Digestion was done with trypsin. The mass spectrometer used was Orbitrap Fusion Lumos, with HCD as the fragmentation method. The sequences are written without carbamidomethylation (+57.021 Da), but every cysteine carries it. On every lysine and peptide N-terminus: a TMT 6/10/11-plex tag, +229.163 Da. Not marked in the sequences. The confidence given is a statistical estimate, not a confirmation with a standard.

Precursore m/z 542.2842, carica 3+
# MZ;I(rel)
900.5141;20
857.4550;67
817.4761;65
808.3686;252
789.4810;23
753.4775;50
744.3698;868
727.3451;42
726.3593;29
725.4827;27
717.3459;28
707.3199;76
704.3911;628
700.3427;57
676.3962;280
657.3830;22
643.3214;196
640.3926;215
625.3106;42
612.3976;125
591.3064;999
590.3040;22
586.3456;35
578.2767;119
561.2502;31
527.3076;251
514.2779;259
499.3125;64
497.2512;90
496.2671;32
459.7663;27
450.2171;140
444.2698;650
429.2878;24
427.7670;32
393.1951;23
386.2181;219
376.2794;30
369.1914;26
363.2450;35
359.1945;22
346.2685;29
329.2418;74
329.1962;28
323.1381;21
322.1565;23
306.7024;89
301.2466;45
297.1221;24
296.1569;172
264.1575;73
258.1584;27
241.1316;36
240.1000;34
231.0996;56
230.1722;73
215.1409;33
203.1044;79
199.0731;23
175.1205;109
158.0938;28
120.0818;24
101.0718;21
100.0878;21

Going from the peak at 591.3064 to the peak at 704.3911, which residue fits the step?
The spacing of 113.0847 matches leucine or isoleucine (L/I), whose residue mass is 113.0841.

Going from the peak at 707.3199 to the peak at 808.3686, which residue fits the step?
Peak-to-peak difference 101.0487; matches threonine (T), residue mass 101.0477.

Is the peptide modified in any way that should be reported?
Modified: yes (oxidation on M3 and oxidation on M11).

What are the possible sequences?
VDM[Oxidation]LITEQGAM[Oxidation]R (99%)

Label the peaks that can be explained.
101.0718 (imm(Q)); 158.0938 (y1-NH3); 175.1205 (y1); 203.1044 (internal TE-CO); 215.1409 (internal IT); 230.1722 (tag ion); 231.0996 (internal TE); 258.1584 (y2-CH4SO); 301.2466 (a1); 322.1565 (y2); 329.1962 (y3-CH4SO); 329.2418 (b1); 386.2181 (y4-CH4SO); 393.1951 (y3); 444.2698 (b2); 450.2171 (y4); 514.2779 (y5-CH4SO); 527.3076 (b3-CH4SO); 561.2502 (y5-NH3); 578.2767 (y5); 591.3064 (b3); 640.3926 (b4-CH4SO); 643.3214 (y6-CH4SO); 676.3962 (a4); 704.3911 (b4); 707.3199 (y6); 744.3698 (y7-CH4SO); 753.4775 (b5-CH4SO); 789.4810 (a5); 808.3686 (y7); 817.4761 (b5); 857.4550 (y8-CH4SO); 900.5141 (b6-H2O)